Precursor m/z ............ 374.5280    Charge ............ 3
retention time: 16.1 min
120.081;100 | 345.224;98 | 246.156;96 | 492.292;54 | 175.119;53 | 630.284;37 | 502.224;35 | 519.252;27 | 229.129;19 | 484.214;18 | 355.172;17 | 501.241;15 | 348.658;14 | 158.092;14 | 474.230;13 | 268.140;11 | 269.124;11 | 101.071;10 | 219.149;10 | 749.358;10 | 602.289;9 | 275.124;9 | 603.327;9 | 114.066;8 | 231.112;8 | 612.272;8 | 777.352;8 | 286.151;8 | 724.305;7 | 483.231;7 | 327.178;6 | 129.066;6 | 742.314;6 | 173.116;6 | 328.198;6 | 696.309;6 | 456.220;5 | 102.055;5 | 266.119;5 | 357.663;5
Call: ERSEQFVAR
Assignment confidence: 99%
Alternative assignments: none close
Modifications: none
Elemental formula: C47H76N16O16
Calculated monoisotopic mass: 1120.5625 Da
Precursor mass error: -0.3 ppm
Backbone bonds with an ion: 6 of 8
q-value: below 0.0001
Residues the ladder does not order: E1-R2, S3-E4
Identified fragments: 101.07 (Q immonium), 102.06 (a1), 120.08 (F immonium), 158.09 (y1-NH3), 173.12 (y3++), 175.12 (y1), 229.13 (y2-NH3), 246.16 (y2), 268.14 (b2-H2O), 269.12 (b2-NH3), 286.15 (b2), 328.20 (y3-NH3), 345.22 (y3), 355.17 (b3-H2O), 474.23 (b8++), 484.21 (b4-H2O), 492.29 (y4), 501.24 (internal RSEQ), 502.22 (b4), 602.29 (a5), 603.33 (y5-NH3), 612.27 (b5-H2O), 630.28 (b5), 749.36 (a6), 777.35 (b6)

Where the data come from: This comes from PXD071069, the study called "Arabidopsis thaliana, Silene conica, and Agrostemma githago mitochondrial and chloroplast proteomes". Recorded for this sample: organism: Arabidopsis thaliana; strain: Col-0; material: purified chloroplasts from rosette leaves; time: about 9 weeks after sowing; medium: potting mix, short day (10 h light); extract: PreOmics iST lysis, S-trap tryptic digest. Peptides were generated by digestion with trypsin. Instrument and fragmentation method: Q Exactive HF, HCD.